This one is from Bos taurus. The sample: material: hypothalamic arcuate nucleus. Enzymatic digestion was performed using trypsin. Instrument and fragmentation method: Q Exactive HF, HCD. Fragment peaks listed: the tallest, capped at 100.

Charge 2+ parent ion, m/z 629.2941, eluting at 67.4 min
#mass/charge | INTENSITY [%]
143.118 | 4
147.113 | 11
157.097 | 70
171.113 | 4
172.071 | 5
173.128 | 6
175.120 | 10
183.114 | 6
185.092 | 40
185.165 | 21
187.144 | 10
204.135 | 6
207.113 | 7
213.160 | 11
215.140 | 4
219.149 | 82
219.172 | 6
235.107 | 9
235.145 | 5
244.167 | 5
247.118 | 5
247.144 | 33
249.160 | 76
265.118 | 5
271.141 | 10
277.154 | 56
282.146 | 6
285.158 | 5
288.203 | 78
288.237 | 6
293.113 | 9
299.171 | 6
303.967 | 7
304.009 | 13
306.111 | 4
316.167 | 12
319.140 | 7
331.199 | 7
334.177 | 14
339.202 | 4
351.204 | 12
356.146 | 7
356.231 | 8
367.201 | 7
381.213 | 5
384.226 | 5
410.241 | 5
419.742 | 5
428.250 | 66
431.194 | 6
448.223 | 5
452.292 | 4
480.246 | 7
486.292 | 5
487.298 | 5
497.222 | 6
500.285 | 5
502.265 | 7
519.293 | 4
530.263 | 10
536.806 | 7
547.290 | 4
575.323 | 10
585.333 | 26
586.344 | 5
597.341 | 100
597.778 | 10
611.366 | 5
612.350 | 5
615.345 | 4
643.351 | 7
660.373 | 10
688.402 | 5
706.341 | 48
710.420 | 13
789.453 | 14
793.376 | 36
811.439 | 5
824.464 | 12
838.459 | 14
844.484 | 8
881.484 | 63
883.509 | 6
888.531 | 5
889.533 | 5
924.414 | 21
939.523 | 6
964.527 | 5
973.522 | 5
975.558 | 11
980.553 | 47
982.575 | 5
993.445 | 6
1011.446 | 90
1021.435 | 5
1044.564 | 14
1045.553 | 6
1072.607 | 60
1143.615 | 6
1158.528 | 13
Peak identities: y1 (147.11); y2 (204.14); a2 (219.15); b2 (247.14); internal SMS (306.11); b3-H2O (316.17); b3 (334.18); y3 (351.20); internal PEE (356.15); y4 (480.25); y9-H2O^2 (497.22); y6 (706.34); y7 (793.38); y8 (924.41); y9 (1011.45)
Hits:
* VFSMSPEEFGK	almost certain
PTMs: none | Monoisotopic mass: 1256.5747 Da | Intensity explained: 24% | Bond coverage: 8 of 10 | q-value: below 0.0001
Looks chimeric with: IYVGNLPPDIR, charge 2, m/z 628.85; its peaks: y1 (175.12); b2 (277.15); y2 (288.20); y4 (500.29); b5 (547.29); y5 (597.34); b6 (660.37); y6 (710.42); y7 (824.46); y8 (881.48); y9 (980.55); y10 (1143.62)